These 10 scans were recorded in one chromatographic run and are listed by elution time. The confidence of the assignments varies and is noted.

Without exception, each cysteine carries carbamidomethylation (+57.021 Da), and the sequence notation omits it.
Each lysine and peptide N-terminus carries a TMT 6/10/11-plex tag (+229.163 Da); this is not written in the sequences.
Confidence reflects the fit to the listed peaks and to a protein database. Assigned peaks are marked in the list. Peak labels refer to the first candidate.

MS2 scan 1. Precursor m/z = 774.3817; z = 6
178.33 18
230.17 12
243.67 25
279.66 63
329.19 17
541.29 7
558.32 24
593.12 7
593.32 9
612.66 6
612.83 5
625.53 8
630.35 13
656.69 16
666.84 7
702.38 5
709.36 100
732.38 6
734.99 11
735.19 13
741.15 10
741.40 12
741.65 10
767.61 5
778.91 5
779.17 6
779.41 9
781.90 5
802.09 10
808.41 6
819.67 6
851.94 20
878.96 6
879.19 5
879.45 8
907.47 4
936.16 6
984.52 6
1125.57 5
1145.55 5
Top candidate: unassigned

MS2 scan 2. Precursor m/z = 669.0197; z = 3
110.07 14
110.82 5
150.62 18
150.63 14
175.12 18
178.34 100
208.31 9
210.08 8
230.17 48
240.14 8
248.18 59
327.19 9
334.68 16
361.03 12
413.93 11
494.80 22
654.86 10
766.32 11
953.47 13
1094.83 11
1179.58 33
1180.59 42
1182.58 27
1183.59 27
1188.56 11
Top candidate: unassigned

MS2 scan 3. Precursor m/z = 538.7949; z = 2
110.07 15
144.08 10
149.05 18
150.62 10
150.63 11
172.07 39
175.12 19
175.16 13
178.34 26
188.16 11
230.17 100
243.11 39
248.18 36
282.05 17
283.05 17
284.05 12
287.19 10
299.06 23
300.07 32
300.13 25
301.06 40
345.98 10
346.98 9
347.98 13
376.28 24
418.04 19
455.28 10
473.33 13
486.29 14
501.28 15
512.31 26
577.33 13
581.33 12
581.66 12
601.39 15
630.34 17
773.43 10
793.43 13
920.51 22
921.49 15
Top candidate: no reliable match

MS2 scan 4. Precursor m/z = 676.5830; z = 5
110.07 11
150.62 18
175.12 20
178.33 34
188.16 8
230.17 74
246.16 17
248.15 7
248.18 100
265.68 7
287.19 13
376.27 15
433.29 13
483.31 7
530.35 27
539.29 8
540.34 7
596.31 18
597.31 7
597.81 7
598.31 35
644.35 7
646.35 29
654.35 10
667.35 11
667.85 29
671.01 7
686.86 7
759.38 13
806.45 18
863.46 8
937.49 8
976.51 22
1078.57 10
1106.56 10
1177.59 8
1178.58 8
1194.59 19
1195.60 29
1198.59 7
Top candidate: none found

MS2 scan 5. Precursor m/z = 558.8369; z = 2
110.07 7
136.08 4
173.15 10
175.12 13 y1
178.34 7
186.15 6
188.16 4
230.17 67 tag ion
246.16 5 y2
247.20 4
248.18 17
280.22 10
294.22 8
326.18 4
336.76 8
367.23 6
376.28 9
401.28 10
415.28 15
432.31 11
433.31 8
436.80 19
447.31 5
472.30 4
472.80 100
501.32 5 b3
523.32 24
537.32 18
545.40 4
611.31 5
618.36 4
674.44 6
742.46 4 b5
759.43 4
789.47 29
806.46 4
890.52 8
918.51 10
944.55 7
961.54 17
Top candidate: TGILQEAR
Estimated confidence: 0.60
Also possible: another sequence or form 0.40

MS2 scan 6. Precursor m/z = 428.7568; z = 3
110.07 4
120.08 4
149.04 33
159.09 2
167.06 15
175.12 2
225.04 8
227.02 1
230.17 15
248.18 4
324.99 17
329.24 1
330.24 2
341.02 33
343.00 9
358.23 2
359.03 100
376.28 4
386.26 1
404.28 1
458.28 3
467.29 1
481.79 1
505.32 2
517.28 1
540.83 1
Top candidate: no confident match

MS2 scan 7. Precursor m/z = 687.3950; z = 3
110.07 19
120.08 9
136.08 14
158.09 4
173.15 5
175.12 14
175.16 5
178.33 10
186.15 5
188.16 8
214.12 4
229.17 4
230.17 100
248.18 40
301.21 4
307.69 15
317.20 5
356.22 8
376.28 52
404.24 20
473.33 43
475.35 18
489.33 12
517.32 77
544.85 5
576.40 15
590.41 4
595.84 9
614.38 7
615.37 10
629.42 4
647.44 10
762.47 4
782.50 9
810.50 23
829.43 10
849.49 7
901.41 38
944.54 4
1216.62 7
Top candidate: unassigned

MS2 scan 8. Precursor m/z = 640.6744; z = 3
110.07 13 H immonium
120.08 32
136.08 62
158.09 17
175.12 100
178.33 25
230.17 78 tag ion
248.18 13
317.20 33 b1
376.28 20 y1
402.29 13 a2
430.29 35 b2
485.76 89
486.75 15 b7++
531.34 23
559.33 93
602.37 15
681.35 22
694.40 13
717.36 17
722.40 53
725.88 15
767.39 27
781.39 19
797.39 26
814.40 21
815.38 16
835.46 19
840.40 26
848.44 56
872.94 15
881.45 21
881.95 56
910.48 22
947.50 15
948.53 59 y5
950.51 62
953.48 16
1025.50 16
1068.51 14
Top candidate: SLGSTCHQCRQK
Estimated confidence: 0.45
Also possible: another sequence or form 0.55

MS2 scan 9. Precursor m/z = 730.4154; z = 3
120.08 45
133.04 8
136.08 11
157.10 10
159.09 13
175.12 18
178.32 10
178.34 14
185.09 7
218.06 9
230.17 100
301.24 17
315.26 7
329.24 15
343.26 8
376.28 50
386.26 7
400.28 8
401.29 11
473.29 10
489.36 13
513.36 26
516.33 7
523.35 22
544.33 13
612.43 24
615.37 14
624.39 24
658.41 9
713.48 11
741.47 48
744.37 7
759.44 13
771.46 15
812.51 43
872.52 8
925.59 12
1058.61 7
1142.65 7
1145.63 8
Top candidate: unidentified
A peptide near this m/z would explain some peaks: IGLVEALCGFQFTFK, charge 3, m/z 730.08; its peaks: y1 (376.28) | b2 (400.28) | b3 (513.36) | y2 (523.35) | b4 (612.43) | y3 (624.39) | b5 (741.47) | y4 (771.46) | b6 (812.51) | b7 (925.59) | b9 (1142.65)

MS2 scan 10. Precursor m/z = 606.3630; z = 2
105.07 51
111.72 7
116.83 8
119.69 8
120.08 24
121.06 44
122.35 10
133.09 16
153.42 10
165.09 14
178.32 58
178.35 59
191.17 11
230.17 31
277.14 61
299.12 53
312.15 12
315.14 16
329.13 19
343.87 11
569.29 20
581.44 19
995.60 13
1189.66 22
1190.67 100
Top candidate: none found

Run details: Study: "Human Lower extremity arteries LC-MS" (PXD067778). Organism(s): Homo sapiens. Lower extremity artery tissue from amputations; proteins digested and TMT6-labelled, pooled, analysed by LC-MS/MS on a TripleTOF 5600 with a 95 min gradient, two repeat injections. Conditions of this sample: material: lower extremity artery. Protein digestion was performed with trypsin. Note that the data were acquired on TripleTOF 5600 with HCD fragmentation.